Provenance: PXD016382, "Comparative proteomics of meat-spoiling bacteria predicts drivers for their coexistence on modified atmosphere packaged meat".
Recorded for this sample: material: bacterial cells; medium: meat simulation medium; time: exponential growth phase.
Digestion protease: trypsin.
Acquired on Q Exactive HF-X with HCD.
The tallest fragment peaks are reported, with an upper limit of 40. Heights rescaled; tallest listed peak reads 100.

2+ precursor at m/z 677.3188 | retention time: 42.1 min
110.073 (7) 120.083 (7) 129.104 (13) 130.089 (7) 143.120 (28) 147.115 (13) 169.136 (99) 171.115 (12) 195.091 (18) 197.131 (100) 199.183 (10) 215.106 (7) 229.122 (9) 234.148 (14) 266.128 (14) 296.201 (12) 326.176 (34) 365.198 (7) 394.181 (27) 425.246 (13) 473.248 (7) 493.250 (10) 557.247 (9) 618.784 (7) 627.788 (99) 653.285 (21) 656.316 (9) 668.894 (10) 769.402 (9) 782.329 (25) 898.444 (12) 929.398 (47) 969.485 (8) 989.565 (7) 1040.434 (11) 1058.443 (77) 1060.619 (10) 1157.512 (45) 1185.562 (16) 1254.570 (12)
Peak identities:
147.115  y1 +K
234.148  y2 +S
394.181  y3 +C(cam)
493.250  y4 +V
653.285  y5 +C(cam)
782.329  y6 +E
929.398  y7 +F
1058.443  y8 +E
1157.512  y9 +V
1254.570  y10 +P
627.788  y10^2+
197.131  b2 +VP
296.201  b3 +V
425.246  b4 +E
129.104  y1-18
130.089  y1-17
1040.434  y8-18
618.784  y10-18^2+
169.136  a2
229.122  int. VE
326.176  int. PVE
473.248  int. PVEF
120.083  F immonium
Interpretation: VPVEFEC(cam)VC(cam)SK
Est. probability: 90%
Mods: carbamidomethylation on C7 and carbamidomethylation on C9
Chemical formula: C58H92N14O19S2
Calculated mass: 1352.6105 Da
Explained intensity: 79%
Backbone bonds with an ion: 10 of 10
From protein: 33 kDa chaperonin (hslO, A0A1D2KFB8)
Location: 231-241
Measured neutral mass: 1352.623 Da